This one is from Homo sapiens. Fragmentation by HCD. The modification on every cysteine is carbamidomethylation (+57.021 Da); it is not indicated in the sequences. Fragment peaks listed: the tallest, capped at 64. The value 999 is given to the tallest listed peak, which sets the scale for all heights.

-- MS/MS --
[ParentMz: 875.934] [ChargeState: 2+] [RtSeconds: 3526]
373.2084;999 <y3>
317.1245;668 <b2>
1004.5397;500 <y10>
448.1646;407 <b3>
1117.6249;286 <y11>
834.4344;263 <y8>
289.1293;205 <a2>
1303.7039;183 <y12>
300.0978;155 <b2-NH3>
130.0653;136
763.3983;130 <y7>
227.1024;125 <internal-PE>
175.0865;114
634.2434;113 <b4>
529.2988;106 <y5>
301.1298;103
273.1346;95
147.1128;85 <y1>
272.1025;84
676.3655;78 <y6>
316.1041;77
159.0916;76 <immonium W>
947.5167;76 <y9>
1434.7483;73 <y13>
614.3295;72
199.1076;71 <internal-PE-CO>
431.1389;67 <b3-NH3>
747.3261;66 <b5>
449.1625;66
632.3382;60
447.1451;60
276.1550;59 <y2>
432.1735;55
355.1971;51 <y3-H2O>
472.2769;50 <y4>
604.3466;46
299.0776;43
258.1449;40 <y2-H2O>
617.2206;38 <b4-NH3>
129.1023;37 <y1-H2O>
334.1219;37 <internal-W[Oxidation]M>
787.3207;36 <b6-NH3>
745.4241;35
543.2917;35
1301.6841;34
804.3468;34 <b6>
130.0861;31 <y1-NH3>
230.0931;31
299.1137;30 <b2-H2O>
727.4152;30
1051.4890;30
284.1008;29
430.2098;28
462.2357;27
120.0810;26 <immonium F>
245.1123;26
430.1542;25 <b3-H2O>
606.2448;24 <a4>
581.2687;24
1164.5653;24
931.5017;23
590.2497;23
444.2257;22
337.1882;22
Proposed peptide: NW[Oxidation]MWLGIASFGVPEK - 0.75 or NWM[Oxidation]WLGIASFGVPEK - 0.25
Positional isomers that this scan does not fully resolve.
Species: Homo sapiens; Observed mass: 1749.853 Da